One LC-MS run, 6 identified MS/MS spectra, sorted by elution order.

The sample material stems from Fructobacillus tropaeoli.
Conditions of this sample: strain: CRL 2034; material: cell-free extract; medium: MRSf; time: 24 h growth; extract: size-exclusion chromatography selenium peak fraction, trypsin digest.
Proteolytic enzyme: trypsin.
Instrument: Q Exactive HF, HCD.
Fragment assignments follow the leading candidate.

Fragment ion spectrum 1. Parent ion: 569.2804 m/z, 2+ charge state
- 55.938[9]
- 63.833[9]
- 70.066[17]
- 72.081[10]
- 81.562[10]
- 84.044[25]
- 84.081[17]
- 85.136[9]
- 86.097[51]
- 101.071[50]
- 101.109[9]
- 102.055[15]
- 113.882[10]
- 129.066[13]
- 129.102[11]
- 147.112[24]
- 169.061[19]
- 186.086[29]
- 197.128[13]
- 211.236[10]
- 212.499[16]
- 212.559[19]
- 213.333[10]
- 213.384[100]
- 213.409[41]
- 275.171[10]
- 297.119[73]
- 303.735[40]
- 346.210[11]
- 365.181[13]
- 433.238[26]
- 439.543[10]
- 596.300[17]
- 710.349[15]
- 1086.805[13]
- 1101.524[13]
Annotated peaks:
- 147.112: y1 +K
- 275.171: y2 +Q
- 346.210: y3 +A
- 433.238: y4 +S
- 596.300: y5 +Y
- 710.349: y6 +N
- 129.102: y1-H2O
- 169.061: b2-H2O
- 297.119: b3-H2O
- 102.055: a1
- 84.044: imm(E-H2O)
- 84.081: imm(K-NH3)
- 86.097: imm(L/I)
- 101.071: imm(Q)
Sequences that fit:
#1 EGQINYSAQK, firm, 99%
Mods: none
Calculated mass: 1136.5462 Da
Backbone bonds with an ion: 6 of 9
Protein: Translation initiation factor IF-2 (infB, A0ABM9MM95)
Protein positions: 107-116
Residues the ladder does not order: E1-I4

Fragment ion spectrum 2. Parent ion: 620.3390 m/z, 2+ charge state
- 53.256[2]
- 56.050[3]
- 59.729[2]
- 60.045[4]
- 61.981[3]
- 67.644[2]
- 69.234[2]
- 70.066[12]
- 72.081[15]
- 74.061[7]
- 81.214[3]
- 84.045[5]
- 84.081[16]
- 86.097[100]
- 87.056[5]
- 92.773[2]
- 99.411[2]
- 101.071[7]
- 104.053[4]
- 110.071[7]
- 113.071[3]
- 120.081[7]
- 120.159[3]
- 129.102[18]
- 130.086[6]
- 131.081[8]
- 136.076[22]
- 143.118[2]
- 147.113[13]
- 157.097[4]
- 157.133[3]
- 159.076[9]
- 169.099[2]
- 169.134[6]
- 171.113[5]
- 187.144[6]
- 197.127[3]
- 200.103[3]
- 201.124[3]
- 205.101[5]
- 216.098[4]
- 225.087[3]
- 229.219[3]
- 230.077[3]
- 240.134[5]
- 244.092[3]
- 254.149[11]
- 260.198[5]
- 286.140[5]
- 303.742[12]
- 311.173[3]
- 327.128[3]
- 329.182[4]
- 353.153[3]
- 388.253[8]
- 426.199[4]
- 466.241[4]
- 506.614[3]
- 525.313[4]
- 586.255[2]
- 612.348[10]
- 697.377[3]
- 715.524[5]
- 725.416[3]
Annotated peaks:
- 147.113: y1 +K
- 260.198: y2 +L
- 388.253: y4 +GA
- 525.313: y5 +H
- 612.348: y6 +S
- 725.416: y7 +I
- 159.076: b2 +GT
- 329.182: b4 +LG
- 129.102: y1-H2O
- 130.086: y1-NH3
- 254.149: b3-H2O
- 311.173: b4-H2O
- 426.199: b5-H2O
- 131.081: a2
- 143.118: int LG-CO
- 171.113: int LG
- 201.124: int IS
- 244.092: int GDA
- 286.140: int LGD
- 60.045: imm(S)
- 74.061: imm(T)
- 84.081: imm(K-NH3)
- 86.097: imm(L/I)
- 110.071: imm(H)
Sequences that fit:
#1 GTLGDAISHGALK, firm, 99%
Mods: none
Calculated mass: 1238.6619 Da
Backbone bonds with an ion: 8 of 12
Residues the ladder does not order: G1-T2, L3-G4, D5-A6, G10-A11

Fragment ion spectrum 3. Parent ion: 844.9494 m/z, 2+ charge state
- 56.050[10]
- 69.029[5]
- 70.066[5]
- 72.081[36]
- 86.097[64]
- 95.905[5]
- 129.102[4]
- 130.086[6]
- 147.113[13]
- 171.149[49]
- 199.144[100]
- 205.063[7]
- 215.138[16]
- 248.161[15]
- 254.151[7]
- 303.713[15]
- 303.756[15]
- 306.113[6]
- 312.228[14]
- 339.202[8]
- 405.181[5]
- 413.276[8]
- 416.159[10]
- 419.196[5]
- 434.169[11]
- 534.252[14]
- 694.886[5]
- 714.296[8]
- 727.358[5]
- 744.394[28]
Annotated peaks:
- 147.113: y1 +K
- 248.161: y2 +T
- 534.252: y5 +GND
- 744.394: y7 +PL
- 199.144: b2 +VV
- 312.228: b3 +I
- 413.276: b4 +T
- 129.102: y1-H2O
- 130.086: y1-NH3
- 727.358: y7-NH3
- 171.149: a2
- 205.063: int GM(+15.99)
- 215.138: int IT
- 306.113: int TGM(+15.99)
- 419.196: int ITGM(+15.99)
- 70.066: imm(P)
- 72.081: imm(V)
- 86.097: imm(L/I)
Sequences that fit:
#1 VVITGM(+15.99)GAVTPLGNDTK, good, 90%
Mods: oxidation on M6
Calculated mass: 1687.8815 Da
Backbone bonds with an ion: 7 of 16
Residues the ladder does not order: G5-T10, P11-L12, G13-D15

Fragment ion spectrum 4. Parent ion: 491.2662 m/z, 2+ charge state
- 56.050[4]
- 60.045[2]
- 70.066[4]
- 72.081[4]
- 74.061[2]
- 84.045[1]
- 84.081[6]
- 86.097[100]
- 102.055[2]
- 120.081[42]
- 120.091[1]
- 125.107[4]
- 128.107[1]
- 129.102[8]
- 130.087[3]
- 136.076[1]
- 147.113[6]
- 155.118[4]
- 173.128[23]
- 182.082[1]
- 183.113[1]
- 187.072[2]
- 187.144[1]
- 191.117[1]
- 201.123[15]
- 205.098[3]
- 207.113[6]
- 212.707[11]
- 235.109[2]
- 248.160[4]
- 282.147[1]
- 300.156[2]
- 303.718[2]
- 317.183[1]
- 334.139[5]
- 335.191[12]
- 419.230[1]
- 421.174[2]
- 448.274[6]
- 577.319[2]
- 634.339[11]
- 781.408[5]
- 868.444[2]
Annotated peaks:
- 147.113: y1 +K
- 248.160: y2 +T
- 335.191: y3 +S
- 448.274: y4 +I
- 577.319: y5 +E
- 634.339: y6 +G
- 781.408: y7 +F
- 868.444: y8 +S
- 201.123: b2 +LS
- 129.102: y1-H2O
- 130.087: y1-NH3
- 317.183: y3-H2O
- 183.113: b2-H2O
- 173.128: a2
- 187.072: int GE
- 205.098: int FG
- 207.113: int SF-CO
- 235.109: int SF
- 282.147: int GEI-H2O
- 300.156: int GEI
- 334.139: int FGE
- 421.174: int SFGE
- 60.045: imm(S)
- 74.061: imm(T)
- 84.045: imm(E-H2O)
- 84.081: imm(K-NH3)
- 86.097: imm(L/I)
- 102.055: imm(E)
- 120.081: imm(F)
Sequences that fit:
#1 LSFGEISTK, firm, 99%
Mods: none
Calculated mass: 980.5179 Da
Backbone bonds with an ion: 8 of 8
Residues the ladder does not order: none

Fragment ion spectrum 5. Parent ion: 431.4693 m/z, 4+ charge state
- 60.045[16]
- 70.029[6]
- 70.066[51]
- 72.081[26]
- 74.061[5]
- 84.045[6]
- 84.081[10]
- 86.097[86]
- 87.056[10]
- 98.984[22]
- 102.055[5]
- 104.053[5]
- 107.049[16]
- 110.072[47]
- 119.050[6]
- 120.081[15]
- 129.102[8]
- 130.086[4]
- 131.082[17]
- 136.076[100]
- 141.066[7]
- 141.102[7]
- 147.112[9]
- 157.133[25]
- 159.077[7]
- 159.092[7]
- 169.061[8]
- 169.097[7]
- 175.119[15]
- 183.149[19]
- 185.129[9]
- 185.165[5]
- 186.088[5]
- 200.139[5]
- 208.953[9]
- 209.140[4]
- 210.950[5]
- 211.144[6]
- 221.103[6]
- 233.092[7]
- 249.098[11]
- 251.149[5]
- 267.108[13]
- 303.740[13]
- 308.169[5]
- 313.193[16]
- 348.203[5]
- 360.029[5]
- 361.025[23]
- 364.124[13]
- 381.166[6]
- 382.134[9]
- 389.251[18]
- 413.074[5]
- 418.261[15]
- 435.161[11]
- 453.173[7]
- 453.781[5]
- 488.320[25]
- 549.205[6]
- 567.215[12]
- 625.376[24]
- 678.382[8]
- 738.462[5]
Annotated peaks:
- 175.119: y1 +R
- 389.251: y3 +TL
- 488.320: y4 +V
- 625.376: y5 +H
- 313.193: y5(2+)
- 738.462: y6 +L
- 418.261: y7(2+) +P
- 453.781: y8(2+) +A
- 267.108: b2 +EH
- 382.134: b3 +D
- 453.173: b4 +A
- 567.215: b5 +N
- 249.098: b2-H2O
- 364.124: b3-H2O
- 435.161: b4-H2O
- 549.205: b5-H2O
- 102.055: a1
- 131.082: int SA-CO
- 141.066: int SA-H2O
- 141.102: int AP-CO
- 159.077: int SA
- 169.097: int AP
- 183.149: int PL-CO
- 186.088: int AN
- 211.144: int PL
- 251.149: int LH
- 348.203: int PLH
- 60.045: imm(S)
- 70.066: imm(P)
- 72.081: imm(V)
- 74.061: imm(T)
- 84.045: imm(E-H2O)
- 86.097: imm(L/I)
- 87.056: imm(N)
- 110.072: imm(H)
- 136.076: imm(Y)
Sequences that fit:
#1 EHDANYSAPLHVTLR, firm, 99%
Mods: none
Calculated mass: 1721.8485 Da
Backbone bonds with an ion: 11 of 14
Protein: DNA-directed RNA polymerase subunit beta (rpoB, A0A3F3HHE0)
Protein positions: 83-97
Residues the ladder does not order: E1-H2, Y6-S7, T13-L14

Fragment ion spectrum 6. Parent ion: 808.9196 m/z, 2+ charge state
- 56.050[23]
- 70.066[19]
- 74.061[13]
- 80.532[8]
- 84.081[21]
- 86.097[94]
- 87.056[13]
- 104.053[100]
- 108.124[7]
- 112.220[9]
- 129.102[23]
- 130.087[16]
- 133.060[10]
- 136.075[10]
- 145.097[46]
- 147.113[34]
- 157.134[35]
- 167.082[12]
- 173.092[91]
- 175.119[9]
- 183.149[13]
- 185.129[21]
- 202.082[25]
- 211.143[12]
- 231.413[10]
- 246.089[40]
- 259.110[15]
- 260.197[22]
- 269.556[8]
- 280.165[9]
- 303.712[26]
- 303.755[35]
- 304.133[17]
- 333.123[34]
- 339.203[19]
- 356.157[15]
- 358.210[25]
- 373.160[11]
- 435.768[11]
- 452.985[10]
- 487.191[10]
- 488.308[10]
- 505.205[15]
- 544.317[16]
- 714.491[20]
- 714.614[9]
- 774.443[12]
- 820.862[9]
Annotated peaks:
- 147.113: y1 +K
- 260.197: y2 +I
- 488.308: y4 +DI
- 774.443: y8
- 173.092: b2 +TA
- 304.133: b3 +M
- 505.205: b5 +NS
- 129.102: y1-H2O
- 130.087: y1-NH3
- 74.061: a1
- 145.097: a2
- 183.149: int PI-CO
- 202.082: int NS
- 211.143: int PI
- 246.089: int MN
- 333.123: int MNS
- 339.203: int PIQ
- 70.066: imm(P)
- 84.081: imm(K-NH3)
- 86.097: imm(L/I)
- 87.056: imm(N)
- 104.053: imm(M)
Sequences that fit:
#1 TAMNSPIQGSAADIIK, good, 90%
Mods: none
Calculated mass: 1615.8240 Da
Backbone bonds with an ion: 7 of 15
Protein: DNA polymerase I (polA, A0ABM9MRW5)
Protein positions: 810-825
Residues the ladder does not order: T1-A2, N4-S5, P6-Q8, G9-A12, D13-I14